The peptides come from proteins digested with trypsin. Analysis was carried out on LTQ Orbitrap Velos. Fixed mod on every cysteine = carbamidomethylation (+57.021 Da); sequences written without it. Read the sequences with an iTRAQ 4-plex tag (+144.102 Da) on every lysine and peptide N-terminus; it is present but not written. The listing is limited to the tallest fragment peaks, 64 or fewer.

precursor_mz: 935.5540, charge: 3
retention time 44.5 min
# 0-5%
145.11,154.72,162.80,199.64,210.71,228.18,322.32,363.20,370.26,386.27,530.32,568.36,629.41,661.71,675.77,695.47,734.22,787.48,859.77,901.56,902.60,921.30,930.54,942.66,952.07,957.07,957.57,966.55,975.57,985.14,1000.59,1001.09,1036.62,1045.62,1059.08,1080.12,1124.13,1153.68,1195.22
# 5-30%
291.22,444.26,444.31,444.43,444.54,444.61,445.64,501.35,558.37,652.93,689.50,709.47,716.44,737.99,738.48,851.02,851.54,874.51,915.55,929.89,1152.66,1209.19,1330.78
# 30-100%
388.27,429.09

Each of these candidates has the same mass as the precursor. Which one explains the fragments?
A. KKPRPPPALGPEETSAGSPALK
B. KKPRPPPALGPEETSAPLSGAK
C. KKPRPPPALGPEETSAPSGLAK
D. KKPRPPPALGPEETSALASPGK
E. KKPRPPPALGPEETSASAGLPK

Candidate E, KKPRPPPALGPEETSASAGLPK. Matched b and y ion counts: 12 for A, 12 for B, 12 for C, 12 for D and 19 for E.

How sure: 99%
Peak labels: 291.22: y1, 388.27: y2, 501.35: y3, 558.37: y4, 629.41: y5, 716.44: y6, 787.48: y7, 874.51: y8, 975.57: y9, 689.50: b2, 942.66: b4, 652.93: b8^2+, 709.47: b9^2+, 737.99: b10^2+, 851.02: b12^2+, 915.55: b13^2+, 1124.13: b18^2+, 1152.66: b19^2+, 1209.19: b20^2+, 370.26: y2-H2O, 957.07: b14-H2O^2+, 1000.59: b15-H2O^2+, 1001.09: b15-NH3^2+, 1080.12: b17-NH3^2+, 929.89: p-NH3^3+, 363.20: int PPPA, 145.11: whole tag, 738.48: b10^2+ M+1, 851.54: b12^2+ M+1, 957.57: b14-H2O^2+ M+1